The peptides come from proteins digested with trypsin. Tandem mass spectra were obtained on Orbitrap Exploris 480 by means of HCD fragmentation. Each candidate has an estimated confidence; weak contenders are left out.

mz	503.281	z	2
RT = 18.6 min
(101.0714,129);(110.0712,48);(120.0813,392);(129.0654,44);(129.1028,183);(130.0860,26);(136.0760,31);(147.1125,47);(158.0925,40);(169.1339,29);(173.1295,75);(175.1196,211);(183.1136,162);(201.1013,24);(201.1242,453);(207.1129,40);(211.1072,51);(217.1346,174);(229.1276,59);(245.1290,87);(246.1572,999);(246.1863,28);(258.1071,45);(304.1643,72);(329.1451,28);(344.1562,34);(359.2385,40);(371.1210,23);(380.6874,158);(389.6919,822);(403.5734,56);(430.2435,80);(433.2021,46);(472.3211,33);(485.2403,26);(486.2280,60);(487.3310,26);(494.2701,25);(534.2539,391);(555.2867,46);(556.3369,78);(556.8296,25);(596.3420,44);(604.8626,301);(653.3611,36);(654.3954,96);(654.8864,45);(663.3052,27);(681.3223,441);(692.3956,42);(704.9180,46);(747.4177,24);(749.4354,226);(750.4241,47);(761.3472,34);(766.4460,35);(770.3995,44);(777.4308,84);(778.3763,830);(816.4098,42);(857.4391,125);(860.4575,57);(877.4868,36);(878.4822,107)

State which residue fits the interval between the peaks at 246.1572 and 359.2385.
Between the peaks lies a gap of 113.0813, matching leucine or isoleucine (L/I), for which the residue mass is 113.0841.

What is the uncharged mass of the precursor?
Neutral mass: 1004.547 Da; formula: (m/z − 1.00728) × 2.

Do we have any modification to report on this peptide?
None.

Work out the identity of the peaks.
y2 (246.1572), y7 (749.4354), y1 (175.1196), a2 (101.0714), a3 (229.1276), y8-NH3 (860.4575), b2 (129.0654), y6 (692.3956), y1-NH3 (158.0925), y3 (359.2385), y8 (877.4868), y4 (472.3211), imm(Y) (136.0760), prec-H2O²⁺ (494.2701)

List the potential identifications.
GAQGGYILAR
ID confidence: very strong, 99%

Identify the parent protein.
Rrf2 family transcriptional regulator (GFC01_07720, A0A6N7IQ92, Desulfofundulus thermobenzoicus), residues 60 to 69; it is shared, with other genes numbering 1.

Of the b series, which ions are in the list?
b2.